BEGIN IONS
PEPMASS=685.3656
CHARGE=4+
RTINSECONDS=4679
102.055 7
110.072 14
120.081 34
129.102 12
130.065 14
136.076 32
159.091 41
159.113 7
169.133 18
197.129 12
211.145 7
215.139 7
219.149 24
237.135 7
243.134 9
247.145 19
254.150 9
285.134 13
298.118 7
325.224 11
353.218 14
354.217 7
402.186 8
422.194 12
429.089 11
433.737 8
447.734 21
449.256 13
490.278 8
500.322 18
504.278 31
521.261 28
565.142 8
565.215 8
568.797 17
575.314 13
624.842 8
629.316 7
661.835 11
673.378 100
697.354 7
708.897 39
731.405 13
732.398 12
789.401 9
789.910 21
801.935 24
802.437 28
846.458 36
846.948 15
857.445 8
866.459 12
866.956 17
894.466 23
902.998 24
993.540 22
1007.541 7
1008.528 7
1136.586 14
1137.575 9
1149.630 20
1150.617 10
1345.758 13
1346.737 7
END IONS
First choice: FHHVPLYLEWAPVGVFSSTAPQKK
ID confidence: high
Modified residues: none | Calculated monoisotopic mass: 2737.4380 Da | Share of listed intensity explained: 81% | Protein: Probable RNA-binding protein 19 (RBM19, Q9Y4C8) | Position in protein: 647-670 | Species: Homo sapiens
Identified fragments: 673.378 y13 2+; 159.091 W immonium; 708.897 y14 2+; 846.458 y8; 120.081 F immonium; 136.076 Y immonium; 504.278 b8 2+; 521.261 b4; 802.437 y15 2+ 13C; 801.935 y15 2+; 219.149 internal-VF-CO; 894.466 b7; 993.540 y9; 447.734 b7 2+; 1149.630 y11; 247.145 internal-VF; 500.322 y4; 169.133 internal-VP-CO; 866.956 y16 2+ 13C; 568.797 b9 2+; 110.072 H immonium; 1136.586 b9; 353.218 internal-PVGV; 449.256 y13 3+; 285.134 b2; 731.405 b6; 575.314 y11 2+; 1345.758 y13; 866.459 y16 2+; 197.129 internal-VP; 422.194 b3; 129.102 y1-H2O; 661.835 b10 2+; 1150.617 y21-NH3 2+; 254.150 internal-PVG; 243.134 internal-LE; 624.842 y12 2+; 857.445 y16-H2O 2+; 1007.541 b8; 102.055 E immonium; 697.354 b11 2+; 237.135 internal-HV; 215.139 internal-LE-CO; 211.145 internal-PL; 354.217 internal-PQK

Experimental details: The sample analysed here came from Homo sapiens. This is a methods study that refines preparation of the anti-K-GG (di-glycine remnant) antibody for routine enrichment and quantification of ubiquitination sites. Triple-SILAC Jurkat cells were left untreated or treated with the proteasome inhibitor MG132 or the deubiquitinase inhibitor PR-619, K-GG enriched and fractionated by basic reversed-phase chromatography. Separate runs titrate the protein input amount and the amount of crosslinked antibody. Tryptic digests of Jurkat lysates; K-GG peptide immunoprecipitation with crosslinked antibody; offline basic reversed-phase fractionation (8 fractions) for SILAC samples; LC-MS/MS on Q Exactive. Experimental condition: strain: Jurkat; extract: K-GG peptide immunoprecipitation; method: SILAC triple labelling (light/medium/heavy), basic reversed-phase fractionation; fraction: basic reversed-phase fraction 4. Digested with trypsin. Fragmentation = HCD.